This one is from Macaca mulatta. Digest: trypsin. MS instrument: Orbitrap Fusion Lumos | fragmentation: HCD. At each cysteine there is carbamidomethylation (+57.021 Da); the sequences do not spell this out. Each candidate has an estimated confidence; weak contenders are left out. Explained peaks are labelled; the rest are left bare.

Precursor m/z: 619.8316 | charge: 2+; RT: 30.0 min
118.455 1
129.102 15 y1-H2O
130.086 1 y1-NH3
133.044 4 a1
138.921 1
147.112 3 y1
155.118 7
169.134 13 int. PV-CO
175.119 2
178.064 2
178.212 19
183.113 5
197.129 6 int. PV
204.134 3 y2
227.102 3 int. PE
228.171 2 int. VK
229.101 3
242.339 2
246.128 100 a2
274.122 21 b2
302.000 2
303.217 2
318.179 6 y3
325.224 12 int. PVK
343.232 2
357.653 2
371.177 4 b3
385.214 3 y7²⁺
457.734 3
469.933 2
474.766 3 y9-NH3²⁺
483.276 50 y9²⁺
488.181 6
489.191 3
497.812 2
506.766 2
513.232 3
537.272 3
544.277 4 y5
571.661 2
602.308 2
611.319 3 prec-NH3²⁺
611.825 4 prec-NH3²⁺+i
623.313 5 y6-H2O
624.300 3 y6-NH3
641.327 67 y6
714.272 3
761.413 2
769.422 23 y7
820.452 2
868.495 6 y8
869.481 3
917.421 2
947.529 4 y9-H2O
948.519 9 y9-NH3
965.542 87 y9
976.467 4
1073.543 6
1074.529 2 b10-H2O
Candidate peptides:
1. CLPVKPPENGK | 0.99
Modified residues: only the fixed ones; Chemical formula: C54H91N15O16S; Calculated monoisotopic mass: 1237.6489 Da; Share of listed intensity explained: 83%; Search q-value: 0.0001; Residues whose order the peaks leave open: C1-L2, P7-E8